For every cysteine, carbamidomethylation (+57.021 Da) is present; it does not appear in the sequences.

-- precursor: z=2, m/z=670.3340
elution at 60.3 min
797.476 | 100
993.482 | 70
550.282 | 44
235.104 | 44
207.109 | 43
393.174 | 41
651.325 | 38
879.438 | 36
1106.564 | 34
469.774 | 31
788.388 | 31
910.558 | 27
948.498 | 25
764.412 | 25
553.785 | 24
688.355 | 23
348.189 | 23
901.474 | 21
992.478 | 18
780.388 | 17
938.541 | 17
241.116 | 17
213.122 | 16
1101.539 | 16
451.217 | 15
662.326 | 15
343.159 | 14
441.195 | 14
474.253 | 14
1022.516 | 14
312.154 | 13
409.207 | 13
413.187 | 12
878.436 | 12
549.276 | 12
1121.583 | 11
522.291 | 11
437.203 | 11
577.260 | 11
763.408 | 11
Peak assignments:
393.174 → y(3) +PNY
549.276 → y(4) +R
763.408 → y(6) +LT
878.436 → y(7) +D
992.478 → y(8) +N
235.104 → b(2) +SF
348.189 → b(3) +L
577.260 → b(5) +ND
474.253 → b(8)++ +LTR
207.109 → a(2)
343.159 → int(LND)
What it could be: {"SFLNDLTRPNY": "high"}
Modified residues: none; Molecular formula: C60H90N16O19; Calculated mass: 1338.6568 Da; Precursor mass error: -2.5 ppm; Explained intensity: 25%; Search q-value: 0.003; Protein match: Major capsid protein (gp32, A9J7B7); Protein positions: 2-12; Protein's organism: Pseudomonas phage; Neutral mass: 1338.653 Da; Cleavage: one end was not made by the enzyme; Residues whose order the peaks leave open: S1-F2, L6-T7, P9-Y11

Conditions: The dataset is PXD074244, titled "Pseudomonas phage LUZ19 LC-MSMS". Organism of origin: Pseudomonas phage LUZ19. The proteins were cleaved with trypsin. Acquired on impact II.